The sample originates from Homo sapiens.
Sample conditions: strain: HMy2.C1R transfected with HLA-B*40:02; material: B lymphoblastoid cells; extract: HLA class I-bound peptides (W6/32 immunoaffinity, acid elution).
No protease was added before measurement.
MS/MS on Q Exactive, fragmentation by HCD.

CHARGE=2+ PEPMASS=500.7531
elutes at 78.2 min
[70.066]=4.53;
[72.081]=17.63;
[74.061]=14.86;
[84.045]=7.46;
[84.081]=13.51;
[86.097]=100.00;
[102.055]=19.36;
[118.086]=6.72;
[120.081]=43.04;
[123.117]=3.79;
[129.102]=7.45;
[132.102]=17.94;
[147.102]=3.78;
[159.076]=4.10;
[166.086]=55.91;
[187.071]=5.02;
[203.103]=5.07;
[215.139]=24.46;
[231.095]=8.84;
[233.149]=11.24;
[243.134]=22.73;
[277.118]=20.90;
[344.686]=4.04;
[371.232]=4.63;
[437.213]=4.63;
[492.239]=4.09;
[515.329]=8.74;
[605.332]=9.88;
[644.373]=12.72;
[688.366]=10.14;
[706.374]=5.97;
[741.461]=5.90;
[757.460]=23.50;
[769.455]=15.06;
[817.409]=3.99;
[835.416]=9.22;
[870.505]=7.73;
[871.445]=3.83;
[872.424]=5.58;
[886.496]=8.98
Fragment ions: {"74.061": "T immonium", "84.045": "E-H2O immonium", "84.081": "K-NH3 immonium", "86.097": "L/I immonium", "102.055": "E immonium", "120.081": "F immonium", "166.086": "y1", "203.103": "int(TE-CO)", "215.139": "int(IT)", "231.095": "int(TE)", "277.118": "y2-H2O", "344.686": "b6-H2O^2", "492.239": "b4", "605.332": "b5", "688.366": "b6-H2O", "706.374": "b6", "817.409": "b7-H2O", "835.416": "b7"}
Possible peptides:
1. KEFSITEF (confidence 0.90)
2. KELFTSEF (confidence 0.05)
Mods: none; Formula: C47H69N9O15; Monoisotopic mass: 999.4913 Da; Intensity explained: 64%; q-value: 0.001; Protein match: m-AAA protease-interacting protein 1, mitochondrial (MAIP1, Q8WWC4); Location: 137-144; Species: Homo sapiens